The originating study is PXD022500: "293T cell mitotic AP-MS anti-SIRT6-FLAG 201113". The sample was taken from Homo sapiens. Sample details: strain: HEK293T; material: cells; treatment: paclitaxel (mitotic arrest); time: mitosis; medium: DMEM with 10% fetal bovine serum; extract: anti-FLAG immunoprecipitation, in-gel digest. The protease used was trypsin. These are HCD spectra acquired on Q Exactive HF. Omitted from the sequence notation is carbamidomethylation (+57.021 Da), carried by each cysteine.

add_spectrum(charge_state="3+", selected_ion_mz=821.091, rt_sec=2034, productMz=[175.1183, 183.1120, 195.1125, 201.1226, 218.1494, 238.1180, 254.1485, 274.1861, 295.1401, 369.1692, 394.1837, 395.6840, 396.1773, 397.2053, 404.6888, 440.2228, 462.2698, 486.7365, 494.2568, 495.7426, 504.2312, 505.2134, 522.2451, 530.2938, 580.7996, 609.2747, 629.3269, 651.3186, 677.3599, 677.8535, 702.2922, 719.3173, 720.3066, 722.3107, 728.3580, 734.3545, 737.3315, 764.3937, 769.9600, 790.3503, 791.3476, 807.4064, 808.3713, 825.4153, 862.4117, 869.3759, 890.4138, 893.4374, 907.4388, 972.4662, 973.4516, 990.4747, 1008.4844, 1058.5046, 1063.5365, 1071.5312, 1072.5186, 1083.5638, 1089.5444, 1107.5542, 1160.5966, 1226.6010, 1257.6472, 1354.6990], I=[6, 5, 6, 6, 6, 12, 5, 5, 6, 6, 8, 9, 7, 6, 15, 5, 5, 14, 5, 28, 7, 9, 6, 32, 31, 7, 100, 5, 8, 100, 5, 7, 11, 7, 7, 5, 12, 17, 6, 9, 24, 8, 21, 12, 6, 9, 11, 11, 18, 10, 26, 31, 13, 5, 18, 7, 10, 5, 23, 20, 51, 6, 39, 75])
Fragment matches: 218.1494 is y2+ +AK | 530.2938 is y5+ +PSQ | 677.3599 is y6+ +F | 764.3937 is y7+ +S | 893.4374 is y8+ +E | 1063.5365 is y10+ +GL | 1160.5966 is y11+ +P | 580.7996 is y11++ | 1257.6472 is y12+ +P | 629.3269 is y12++ | 1354.6990 is y13+ +P | 677.8535 is y13++ | 394.1837 is b3+ +QQH | 522.2451 is b4+ +Q | 609.2747 is b5+ +S | 737.3315 is b6+ +Q | 369.1692 is b6++ | 808.3713 is b7+ +A | 404.6888 is b7++ | 907.4388 is b8+ +V | 1008.4844 is b9+ +T | 1107.5542 is b10+ +V | 201.1226 is y2-NH3+ | 504.2312 is b4-H2O+ | 505.2134 is b4-NH3+ | 719.3173 is b6-H2O+ | 720.3066 is b6-NH3+ | 791.3476 is b7-NH3+ | 395.6840 is b7-H2O++ | 396.1773 is b7-NH3++ | 890.4138 is b8-NH3+ | 990.4747 is b9-H2O+ | 495.7426 is b9-H2O++ | 1089.5444 is b10-H2O+ | 195.1125 is internal-PP | 397.2053 is internal-PGLE | 462.2698 is internal-PPPGL
Likeliest peptide: QQHQSQAVTVPPPGLESFPSQAK
ID confidence: firm
Runners-up: none
Chemical formula: C108H169N31O35
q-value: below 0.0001
Taxon: Homo sapiens
Precursor neutral mass: 2460.251 Da
Order not shown by the fragments: Q1-H3, G14-L15, P19-Q21, A22-K23